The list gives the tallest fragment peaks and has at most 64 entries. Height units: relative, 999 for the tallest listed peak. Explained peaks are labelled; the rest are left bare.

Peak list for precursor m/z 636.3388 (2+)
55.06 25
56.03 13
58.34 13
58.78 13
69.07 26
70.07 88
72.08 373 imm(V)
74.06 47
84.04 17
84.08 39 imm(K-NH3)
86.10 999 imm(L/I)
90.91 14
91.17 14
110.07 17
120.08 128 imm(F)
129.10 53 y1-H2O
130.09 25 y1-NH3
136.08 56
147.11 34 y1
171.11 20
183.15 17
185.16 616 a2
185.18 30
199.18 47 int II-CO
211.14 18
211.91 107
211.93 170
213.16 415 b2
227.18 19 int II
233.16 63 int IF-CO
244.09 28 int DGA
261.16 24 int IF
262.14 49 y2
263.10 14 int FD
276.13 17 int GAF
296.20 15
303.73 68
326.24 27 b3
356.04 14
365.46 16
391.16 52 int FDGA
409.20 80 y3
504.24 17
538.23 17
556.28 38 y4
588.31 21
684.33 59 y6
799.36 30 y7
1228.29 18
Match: VIIFDGAFFDK (0.99)
Modified residues: none; Calculated mass: 1270.6598 Da; Mass error: +2.6 ppm; Share of listed intensity explained: 78%; Bond coverage: 8 of 10; Taxon: Fructobacillus tropaeoli; Neutral mass: 1270.663 Da; Stretches of unproven order: V1-I2, G6-A7

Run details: The analysed material came from Fructobacillus tropaeoli. The study examines how the lactic acid bacterium Fructobacillus tropaeoli CRL 2034 makes selenoproteins. Cells were grown with 0 or 5 ppm selenium, and their cell-free extracts were separated by size-exclusion chromatography with selenium detection by ICP-MS. The main selenium peak was then digested and analysed by shotgun proteomics. Recorded for this sample: strain: CRL 2034; material: cell-free extract; medium: MRSf; time: 24 h growth; extract: size-exclusion chromatography selenium peak fraction, trypsin digest. The peptides come from proteins digested with trypsin. Fragment spectra were generated by HCD and measured on Q Exactive HF.